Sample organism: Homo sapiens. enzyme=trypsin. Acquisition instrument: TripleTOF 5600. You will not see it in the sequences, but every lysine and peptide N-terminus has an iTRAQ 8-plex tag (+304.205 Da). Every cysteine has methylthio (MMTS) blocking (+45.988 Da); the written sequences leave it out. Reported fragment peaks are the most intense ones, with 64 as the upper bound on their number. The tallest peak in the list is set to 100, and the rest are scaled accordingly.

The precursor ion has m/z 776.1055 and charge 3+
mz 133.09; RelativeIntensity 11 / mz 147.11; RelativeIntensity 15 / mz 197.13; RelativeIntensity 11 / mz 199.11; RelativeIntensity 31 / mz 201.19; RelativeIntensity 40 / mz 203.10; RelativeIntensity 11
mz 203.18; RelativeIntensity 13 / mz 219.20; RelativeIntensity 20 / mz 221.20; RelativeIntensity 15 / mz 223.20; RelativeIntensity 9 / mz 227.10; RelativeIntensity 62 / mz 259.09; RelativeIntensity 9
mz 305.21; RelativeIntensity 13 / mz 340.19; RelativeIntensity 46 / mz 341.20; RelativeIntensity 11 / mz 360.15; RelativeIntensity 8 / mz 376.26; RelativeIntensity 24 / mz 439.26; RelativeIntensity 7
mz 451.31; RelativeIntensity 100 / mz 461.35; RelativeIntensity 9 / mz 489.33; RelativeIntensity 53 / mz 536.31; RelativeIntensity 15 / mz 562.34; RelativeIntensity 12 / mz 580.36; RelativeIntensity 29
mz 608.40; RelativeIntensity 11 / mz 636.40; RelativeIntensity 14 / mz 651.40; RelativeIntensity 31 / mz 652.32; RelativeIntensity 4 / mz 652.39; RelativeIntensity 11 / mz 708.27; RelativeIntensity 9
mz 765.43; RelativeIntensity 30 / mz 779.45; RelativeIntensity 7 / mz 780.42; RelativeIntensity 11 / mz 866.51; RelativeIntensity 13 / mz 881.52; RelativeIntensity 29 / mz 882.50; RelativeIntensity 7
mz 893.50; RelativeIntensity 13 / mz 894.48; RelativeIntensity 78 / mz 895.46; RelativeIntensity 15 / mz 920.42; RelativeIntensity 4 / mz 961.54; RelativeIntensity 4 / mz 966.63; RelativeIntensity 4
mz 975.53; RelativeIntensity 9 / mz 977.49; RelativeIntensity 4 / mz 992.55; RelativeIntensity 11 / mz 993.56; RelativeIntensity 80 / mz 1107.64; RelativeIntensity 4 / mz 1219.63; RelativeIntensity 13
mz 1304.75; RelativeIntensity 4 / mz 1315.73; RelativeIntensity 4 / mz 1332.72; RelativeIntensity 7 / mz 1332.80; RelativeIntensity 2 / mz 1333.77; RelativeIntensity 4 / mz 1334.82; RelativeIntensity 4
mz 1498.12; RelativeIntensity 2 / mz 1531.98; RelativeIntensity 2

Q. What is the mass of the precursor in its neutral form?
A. 2325.295 Da, obtained as 3 × (m/z − 1.00728).

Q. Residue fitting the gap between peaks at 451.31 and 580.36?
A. Measured gap 129.05 versus residue mass 129.04: a match to glutamate (E).

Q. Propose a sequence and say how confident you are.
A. ALFEEVPELLTEAEK [near certain]

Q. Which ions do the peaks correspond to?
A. 451.31 (y1), 993.56 (b6), 894.48 (b5), 227.10 (PE internal), 489.33 (b2), 340.19 (PEL internal), 651.40 (y3), 199.11 (PE-CO internal), 765.43 (b4), 580.36 (y2), 636.40 (b3), 1219.63 (b8), 305.21 (tag ion), 562.34 (y2-H2O), 197.13 (VP internal), 608.40 (a3), 975.53 (b6-H2O), 1332.72 (b9), 1107.64 (y7), 1315.73 (y9-H2O), 1333.77 (y9)

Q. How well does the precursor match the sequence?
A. Expected m/z 776.1049; deviation +0.8 ppm.